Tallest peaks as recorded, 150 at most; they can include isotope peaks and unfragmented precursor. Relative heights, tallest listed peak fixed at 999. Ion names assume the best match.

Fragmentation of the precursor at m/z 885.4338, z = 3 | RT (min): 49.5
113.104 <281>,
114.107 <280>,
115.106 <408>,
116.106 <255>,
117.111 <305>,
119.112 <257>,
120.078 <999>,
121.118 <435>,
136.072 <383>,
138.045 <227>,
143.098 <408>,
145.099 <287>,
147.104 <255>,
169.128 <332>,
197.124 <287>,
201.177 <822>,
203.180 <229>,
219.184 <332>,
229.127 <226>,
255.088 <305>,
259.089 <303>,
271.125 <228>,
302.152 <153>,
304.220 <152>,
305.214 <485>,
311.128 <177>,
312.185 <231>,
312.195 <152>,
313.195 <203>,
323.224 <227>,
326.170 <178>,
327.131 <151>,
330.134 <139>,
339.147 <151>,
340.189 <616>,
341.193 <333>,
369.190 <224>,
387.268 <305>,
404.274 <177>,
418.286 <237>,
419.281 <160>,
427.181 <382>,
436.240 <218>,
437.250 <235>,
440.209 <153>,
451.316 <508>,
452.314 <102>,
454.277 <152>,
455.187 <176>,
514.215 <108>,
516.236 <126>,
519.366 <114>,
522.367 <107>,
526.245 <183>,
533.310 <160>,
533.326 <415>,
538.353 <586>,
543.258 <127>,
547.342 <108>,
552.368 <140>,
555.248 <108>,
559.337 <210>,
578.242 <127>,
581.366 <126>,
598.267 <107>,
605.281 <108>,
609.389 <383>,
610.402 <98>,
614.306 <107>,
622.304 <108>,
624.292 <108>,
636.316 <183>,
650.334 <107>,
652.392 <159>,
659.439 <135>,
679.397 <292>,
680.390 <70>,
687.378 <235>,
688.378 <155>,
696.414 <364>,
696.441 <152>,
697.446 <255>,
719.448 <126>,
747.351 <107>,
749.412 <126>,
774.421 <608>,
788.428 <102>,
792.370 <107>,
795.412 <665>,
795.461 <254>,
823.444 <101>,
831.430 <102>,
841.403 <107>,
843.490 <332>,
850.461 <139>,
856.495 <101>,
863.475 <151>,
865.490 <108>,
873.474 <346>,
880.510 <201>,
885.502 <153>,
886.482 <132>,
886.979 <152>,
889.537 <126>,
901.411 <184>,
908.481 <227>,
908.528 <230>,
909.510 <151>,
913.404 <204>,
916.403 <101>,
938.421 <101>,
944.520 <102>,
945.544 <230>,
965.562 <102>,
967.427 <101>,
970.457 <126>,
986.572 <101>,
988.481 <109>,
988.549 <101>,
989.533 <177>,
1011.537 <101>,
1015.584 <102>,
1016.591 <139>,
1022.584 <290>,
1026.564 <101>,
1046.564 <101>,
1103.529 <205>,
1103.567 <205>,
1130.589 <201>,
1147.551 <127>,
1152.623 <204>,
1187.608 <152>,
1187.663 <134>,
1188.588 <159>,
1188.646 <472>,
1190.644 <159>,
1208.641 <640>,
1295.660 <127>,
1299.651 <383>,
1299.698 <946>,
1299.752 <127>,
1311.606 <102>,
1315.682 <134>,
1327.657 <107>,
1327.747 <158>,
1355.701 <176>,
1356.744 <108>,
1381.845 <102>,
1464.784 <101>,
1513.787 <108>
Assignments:
387.27	y3 +IVR
687.38	y6 +QGD
774.42	y7 +S
873.47	y8 +V
437.25	y8(2+)
1103.53	y10 +DD
1299.65	y12 +PV
650.33	y12(2+)
533.33	b2 +[iTRAQ8plex]-LD
680.39	b3 +F
795.41	b4 +D
1355.70	b9
543.26	y10-18(2+)
652.39	a3
1327.66	p(2+)
305.21	whole tag
113.10	tag reporter
114.11	tag reporter
115.11	tag reporter
116.11	tag reporter
117.11	tag reporter
119.11	tag reporter
121.12	tag reporter
688.38	y6 M+1
What it could be:
- [iTRAQ8plex]-LDFDLNEGFPVDDVSQGDIVR | 90%
Monoisotopic mass: 2653.3178 Da; Mass error: -14.4 ppm; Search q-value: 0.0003; Residues the ladder does not order: L1-D2, L5-F9, P10-V11, Q16-D18, I19-R21

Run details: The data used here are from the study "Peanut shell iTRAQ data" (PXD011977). The sample was taken from Arachis hypogaea. Cleaved with trypsin. The data come from TripleTOF 5600.